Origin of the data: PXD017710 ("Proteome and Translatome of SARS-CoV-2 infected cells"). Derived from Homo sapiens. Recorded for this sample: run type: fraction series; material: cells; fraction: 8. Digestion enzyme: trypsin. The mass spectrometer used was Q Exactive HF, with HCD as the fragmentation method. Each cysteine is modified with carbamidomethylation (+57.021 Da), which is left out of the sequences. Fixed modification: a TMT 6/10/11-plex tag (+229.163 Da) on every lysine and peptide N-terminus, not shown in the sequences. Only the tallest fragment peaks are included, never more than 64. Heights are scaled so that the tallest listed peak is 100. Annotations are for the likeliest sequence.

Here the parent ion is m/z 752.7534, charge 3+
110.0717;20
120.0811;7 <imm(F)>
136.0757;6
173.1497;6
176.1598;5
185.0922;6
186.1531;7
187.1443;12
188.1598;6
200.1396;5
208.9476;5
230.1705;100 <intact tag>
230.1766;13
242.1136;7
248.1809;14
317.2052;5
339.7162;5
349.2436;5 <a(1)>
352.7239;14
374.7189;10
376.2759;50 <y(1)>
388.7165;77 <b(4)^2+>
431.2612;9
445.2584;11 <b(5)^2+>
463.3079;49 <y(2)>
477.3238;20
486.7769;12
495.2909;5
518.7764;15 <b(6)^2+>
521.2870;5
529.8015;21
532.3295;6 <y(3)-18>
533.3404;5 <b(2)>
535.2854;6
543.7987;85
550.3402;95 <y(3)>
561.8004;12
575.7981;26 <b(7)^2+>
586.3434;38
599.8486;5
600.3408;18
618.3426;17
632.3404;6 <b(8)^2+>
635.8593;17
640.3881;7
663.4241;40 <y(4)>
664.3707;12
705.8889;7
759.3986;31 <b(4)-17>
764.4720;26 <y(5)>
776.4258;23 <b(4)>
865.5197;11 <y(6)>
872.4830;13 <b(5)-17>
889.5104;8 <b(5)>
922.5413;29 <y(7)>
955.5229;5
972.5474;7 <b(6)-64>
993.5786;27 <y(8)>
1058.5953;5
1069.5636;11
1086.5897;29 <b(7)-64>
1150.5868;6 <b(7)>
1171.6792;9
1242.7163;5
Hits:
1. FRQDLM[+15.9949]NIAGTTLSSK, probability 99%
Chemical formula: C92[13C]8H168N24[15N]2O30S; Calculated mass: 2255.2349 Da; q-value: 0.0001; Observed mass: 2255.238 Da